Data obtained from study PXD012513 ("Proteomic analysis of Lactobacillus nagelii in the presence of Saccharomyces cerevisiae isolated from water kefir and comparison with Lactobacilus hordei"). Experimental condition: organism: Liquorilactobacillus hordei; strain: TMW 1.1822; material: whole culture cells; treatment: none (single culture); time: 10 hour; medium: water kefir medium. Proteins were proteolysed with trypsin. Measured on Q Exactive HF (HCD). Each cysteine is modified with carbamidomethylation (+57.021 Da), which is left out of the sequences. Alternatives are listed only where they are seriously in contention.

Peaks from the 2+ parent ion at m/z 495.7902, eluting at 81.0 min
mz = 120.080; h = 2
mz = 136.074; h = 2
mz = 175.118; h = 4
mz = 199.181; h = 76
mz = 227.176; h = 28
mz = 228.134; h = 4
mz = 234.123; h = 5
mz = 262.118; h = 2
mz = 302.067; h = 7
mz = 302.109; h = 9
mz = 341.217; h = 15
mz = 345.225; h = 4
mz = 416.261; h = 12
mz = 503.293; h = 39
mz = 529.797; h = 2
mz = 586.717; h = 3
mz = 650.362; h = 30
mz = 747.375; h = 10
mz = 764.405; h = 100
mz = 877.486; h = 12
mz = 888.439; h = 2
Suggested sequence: LLNFSAGLR
Certainty: confident
Monoisotopic mass: 989.5658 Da; Share of listed intensity explained: 93%; Cleavages seen: 7 of 8; Protein: Dipeptidase PepV (BSQ49_08040, A0A3Q8CKJ9); Species: Liquorilactobacillus hordei
What each peak is: F immonium = 120.080, y1 = 175.118, a2 = 199.181, b2 = 227.176, int(LN) = 228.134, int(NF-CO) = 234.123, int(NF) = 262.118, b3 = 341.217, y3 = 345.225, y4 = 416.261, y5 = 503.293, y6 = 650.362, y7-NH3 = 747.375, y7 = 764.405, y8 = 877.486